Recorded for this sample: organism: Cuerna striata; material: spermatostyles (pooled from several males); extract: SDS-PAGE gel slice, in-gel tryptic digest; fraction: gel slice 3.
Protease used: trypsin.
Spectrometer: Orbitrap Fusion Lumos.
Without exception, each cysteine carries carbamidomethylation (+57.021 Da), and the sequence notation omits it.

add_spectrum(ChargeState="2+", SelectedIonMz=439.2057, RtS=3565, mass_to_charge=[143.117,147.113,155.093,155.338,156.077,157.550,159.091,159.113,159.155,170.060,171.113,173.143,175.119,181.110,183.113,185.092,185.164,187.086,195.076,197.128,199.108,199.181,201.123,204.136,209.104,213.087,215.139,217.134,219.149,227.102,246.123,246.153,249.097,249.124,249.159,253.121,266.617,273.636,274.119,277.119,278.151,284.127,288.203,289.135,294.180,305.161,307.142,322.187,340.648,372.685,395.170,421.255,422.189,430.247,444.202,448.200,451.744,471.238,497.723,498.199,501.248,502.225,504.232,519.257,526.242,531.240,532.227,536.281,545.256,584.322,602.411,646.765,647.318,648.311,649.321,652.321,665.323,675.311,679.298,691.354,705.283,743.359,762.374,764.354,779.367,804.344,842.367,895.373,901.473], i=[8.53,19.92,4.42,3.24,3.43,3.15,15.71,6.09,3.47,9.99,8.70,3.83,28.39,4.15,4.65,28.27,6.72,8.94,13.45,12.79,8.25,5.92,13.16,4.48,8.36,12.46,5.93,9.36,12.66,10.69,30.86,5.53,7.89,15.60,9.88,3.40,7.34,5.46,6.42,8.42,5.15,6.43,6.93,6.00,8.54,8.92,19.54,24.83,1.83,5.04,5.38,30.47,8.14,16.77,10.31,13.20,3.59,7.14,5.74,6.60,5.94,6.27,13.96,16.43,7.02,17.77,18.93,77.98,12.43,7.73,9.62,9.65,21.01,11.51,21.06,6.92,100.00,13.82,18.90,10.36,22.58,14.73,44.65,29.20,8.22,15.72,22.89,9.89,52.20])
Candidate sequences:
#1 DPEDVFR 0.99
PTMs: none
Molecular formula: C38H56N10O14
Calculated monoisotopic mass: 876.3977 Da
Precursor mass error: -1.0 ppm
Intensity explained: 34%
Backbone bonds with an ion: 6 of 6
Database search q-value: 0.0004
Residues whose order the peaks leave open: none
Explained peaks: {"y5": 665.323, "y4": 536.281, "y6": 762.374, "y3": 421.255, "y1": 175.119, "a2": 185.092, "y2": 322.187, "y5-H2O": 647.318, "y4-NH3": 519.257, "b2-H2O": 195.076, "b2": 213.087, "y2-NH3": 305.161, "y6-H2O(2+)": 372.685}